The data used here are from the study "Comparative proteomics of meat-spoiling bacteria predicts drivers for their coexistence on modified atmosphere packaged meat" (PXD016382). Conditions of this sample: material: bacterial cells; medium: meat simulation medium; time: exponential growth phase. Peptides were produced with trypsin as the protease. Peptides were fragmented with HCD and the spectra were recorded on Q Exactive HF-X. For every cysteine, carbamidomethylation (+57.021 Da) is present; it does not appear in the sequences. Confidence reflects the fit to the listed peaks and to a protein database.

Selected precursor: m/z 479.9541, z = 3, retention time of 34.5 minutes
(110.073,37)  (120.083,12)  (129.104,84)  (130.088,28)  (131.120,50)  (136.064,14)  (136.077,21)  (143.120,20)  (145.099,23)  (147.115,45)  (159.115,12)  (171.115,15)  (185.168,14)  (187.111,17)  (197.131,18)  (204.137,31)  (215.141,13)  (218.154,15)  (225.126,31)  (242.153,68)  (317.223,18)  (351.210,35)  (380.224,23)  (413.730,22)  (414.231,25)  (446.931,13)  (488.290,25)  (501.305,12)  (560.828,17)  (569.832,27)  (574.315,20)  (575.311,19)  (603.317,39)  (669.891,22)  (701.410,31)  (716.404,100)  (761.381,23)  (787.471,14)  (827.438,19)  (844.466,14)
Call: VSIHTAKPGMVIGK
Conf.: 0.99
Modifications: none
Molecular formula: C64H112N18O17S
Precursor mass error: +16.1 ppm
Matched intensity: 42%
Bonds covered: 8 of 13
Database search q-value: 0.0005
Order not shown by the fragments: T5-K7, P8-V11
Peak labels:
110.073: immonium H
129.104: y1-H2O
130.088: y1-NH3
147.115: y1
159.115: y3++
187.111: b2
204.137: y2
317.223: y3
351.210: y7++
380.224: y11+++
446.931: y13+++
501.305: y10++
560.828: y11-H2O++
569.832: y11++
669.891: y13++
701.410: y7